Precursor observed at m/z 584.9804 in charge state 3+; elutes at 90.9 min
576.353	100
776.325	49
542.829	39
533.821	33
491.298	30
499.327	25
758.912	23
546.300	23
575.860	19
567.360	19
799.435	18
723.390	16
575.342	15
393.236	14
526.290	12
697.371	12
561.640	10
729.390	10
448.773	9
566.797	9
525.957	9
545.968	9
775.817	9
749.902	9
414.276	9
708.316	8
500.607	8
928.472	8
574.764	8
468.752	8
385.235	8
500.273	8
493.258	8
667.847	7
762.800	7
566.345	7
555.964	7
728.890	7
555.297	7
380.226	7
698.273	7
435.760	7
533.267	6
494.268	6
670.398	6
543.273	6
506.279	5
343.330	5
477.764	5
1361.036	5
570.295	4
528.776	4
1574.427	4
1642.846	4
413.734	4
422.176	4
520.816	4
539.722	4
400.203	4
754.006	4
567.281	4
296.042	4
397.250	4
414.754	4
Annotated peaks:
| m/z | ion |
|---|---|
| 468.75 | y8-H2O^2 |
| 477.76 | y8^2 |
| 533.27 | y9-H2O^2 |
| 670.40 | b6 |
| 697.37 | y6 |
| 723.39 | b12^2 |
| 749.90 | b13-H2O^2 |
| 758.91 | b13^2 |
| 799.44 | b7 |
| 928.47 | b8 |
Peptide matches: {"ARVITEEEKNFKAFA": 0.90}
Modified residues: none
Formula: C79H125N21O24
Mass error: -0.7 ppm
Source protein: Large ribosomal subunit protein eL13 (RPL13, P26373)
Species: Homo sapiens
Precursor neutral mass: 1751.919 Da

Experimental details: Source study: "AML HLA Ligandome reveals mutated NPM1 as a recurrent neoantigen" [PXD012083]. Organism(s): Homo sapiens. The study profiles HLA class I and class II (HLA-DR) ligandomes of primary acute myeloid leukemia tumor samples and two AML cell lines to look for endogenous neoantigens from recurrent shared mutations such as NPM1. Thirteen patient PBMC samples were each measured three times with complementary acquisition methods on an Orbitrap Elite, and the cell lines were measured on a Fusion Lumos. Sample conditions: material: peripheral blood mononuclear cells; clinical group: acute myeloid leukemia; extract: HLA-bound peptides (immunoprecipitation). Data were acquired on peptides that had not been treated with a protease. Fragmentation: CID.